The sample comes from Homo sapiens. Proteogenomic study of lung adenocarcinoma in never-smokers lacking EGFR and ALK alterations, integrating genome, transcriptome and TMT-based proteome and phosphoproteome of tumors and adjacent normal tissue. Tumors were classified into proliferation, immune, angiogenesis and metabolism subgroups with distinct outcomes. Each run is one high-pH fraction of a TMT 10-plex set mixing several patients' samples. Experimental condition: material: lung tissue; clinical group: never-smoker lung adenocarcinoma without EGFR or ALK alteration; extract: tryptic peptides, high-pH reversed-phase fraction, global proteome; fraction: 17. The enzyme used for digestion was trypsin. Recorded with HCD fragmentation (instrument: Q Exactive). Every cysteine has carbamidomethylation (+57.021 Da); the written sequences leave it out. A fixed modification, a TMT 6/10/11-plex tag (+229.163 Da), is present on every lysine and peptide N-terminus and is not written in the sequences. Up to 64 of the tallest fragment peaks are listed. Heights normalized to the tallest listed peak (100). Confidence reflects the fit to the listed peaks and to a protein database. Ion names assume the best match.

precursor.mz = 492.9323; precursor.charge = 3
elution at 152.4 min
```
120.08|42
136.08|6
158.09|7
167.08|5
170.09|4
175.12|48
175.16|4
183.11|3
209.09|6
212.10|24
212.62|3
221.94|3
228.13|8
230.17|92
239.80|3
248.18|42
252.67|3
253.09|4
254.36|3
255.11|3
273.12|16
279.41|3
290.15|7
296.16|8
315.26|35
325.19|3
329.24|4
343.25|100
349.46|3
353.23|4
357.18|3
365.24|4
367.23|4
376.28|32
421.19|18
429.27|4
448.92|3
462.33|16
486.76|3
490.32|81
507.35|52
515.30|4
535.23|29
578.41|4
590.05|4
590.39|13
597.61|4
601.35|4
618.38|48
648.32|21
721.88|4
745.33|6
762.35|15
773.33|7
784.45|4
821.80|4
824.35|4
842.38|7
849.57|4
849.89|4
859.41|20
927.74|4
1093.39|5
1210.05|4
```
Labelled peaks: 120.08 = immonium F, 158.09 = y1-NH3, 175.12 = y1, 212.10 = PN internal, 228.13 = NL internal, 230.17 = whole tag, 273.12 = y2-NH3, 290.15 = y2, 315.26 = a1, 325.19 = PNL internal, 343.25 = b1, 421.19 = y3, 462.33 = a2, 490.32 = b2, 535.23 = y4, 590.39 = a3, 601.35 = b3-NH3, 618.38 = b3, 648.32 = y5, 745.33 = y6-NH3, 762.35 = y6, 842.38 = y7-NH3, 859.41 = y7
Candidates, best first:
1) LFQPNLNMDR - 99%
Modifications: only the fixed ones
Molecular formula: C62[13C]4H106N17[15N]O18S
Precursor error: -0.5 ppm
Intensity explained: 70%
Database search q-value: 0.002
Organism: Homo sapiens
Order taken from the database: none